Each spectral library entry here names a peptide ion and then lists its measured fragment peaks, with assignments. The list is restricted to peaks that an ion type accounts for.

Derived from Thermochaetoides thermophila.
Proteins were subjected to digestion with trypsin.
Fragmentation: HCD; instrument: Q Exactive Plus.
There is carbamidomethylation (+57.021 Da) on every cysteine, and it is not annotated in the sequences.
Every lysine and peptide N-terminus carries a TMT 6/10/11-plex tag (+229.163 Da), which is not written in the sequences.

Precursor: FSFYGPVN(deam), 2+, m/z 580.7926
831.422 : 100 (b5+)
813.410 : 1 (b5-H2O+)
803.426 : 3 (a5+)
774.401 : 20 (b4+)
746.406 : 8 (a4+)
611.337 : 35 (b3+)
593.327 : 3 (b3-H2O+)
583.343 : 8 (a3+)
464.269 : 9 (b2+)
446.258 : 1 (b2-H2O+)
436.274 : 1 (a2+)
387.185 : 2 (y4+)
377.237 : 4 (b1+)
349.242 : 1 (a1+)
330.165 : 5 (y3+)
254.149 : 3 (internal-GPV)
233.112 : 1 (y2+)
230.170 : 3 (intact tag)
197.128 : 6 (internal-PV)
169.133 : 16 (internal-PV-CO)
155.081 : 8 (internal-GP)
136.075 : 18 (imm(Y))
120.080 : 2 (imm(F))
Match confidence: firm

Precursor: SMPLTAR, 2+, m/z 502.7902
830.455 : 25 (b6+)
759.426 : 62 (b5+)
741.415 : 22 (b5-H2O+)
731.432 : 14 (a5+)
688.379 : 23 (y6+)
658.378 : 72 (b4+)
630.385 : 19 (a4+)
557.339 : 43 (y5+)
493.786 : 24 (prec-H2O++)
448.242 : 99 (b2+)
420.247 : 17 (a2+)
330.176 : 16 (y3-NH3+)
317.201 : 33 (b1+)
230.170 : 88 (intact tag)
229.129 : 22 (y2-NH3+)
175.119 : 100 (y1+)
158.092 : 26 (y1-NH3+)
Match confidence: firm

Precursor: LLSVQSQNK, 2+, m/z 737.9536
1132.649 : 56 (y8+)
1099.628 : 11 (b8+)
1019.566 : 59 (y7+)
985.587 : 12 (b7+)
932.535 : 29 (y6+)
857.528 : 12 (b6+)
833.466 : 46 (y5+)
816.440 : 8 (y5-NH3+)
770.496 : 32 (b5+)
742.500 : 8 (a5+)
729.442 : 43 (prec-NH3++)
728.946 : 17 (prec-H2O++)
705.409 : 44 (y4+)
642.437 : 25 (b4+)
624.427 : 8 (b4-H2O+)
618.375 : 12 (y3+)
614.443 : 7 (a4+)
543.369 : 38 (b3+)
525.355 : 7 (b3-H2O+)
490.318 : 20 (y2+)
456.337 : 42 (b2+)
428.342 : 8 (a2+)
376.274 : 27 (y1+)
343.253 : 61 (b1+)
315.258 : 25 (a1+)
230.170 : 100 (intact tag)
Match confidence: firm

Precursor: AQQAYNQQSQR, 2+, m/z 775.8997
1376.660 : 16 (b10+)
1250.587 : 58 (y10+)
1248.609 : 13 (b9+)
1233.558 : 15 (y10-NH3+)
1161.573 : 25 (b8+)
1122.526 : 36 (y9+)
1033.523 : 26 (b7+)
994.466 : 42 (y8+)
923.430 : 24 (y7+)
905.466 : 37 (b6+)
791.423 : 41 (b5+)
767.385 : 100 (prec-NH3++)
766.890 : 24 (prec-H2O++)
760.365 : 15 (y6+)
629.298 : 9 (y5-NH3+)
628.361 : 61 (b4+)
600.364 : 12 (a4+)
557.322 : 39 (b3+)
529.330 : 9 (a3+)
429.265 : 39 (b2+)
390.208 : 11 (y3+)
373.182 : 11 (y3-NH3+)
303.177 : 10 (y2+)
301.206 : 40 (b1+)
286.149 : 13 (y2-NH3+)
273.211 : 24 (a1+)
230.170 : 50 (intact tag)
175.118 : 35 (y1+)
158.092 : 10 (y1-NH3+)
Match confidence: firm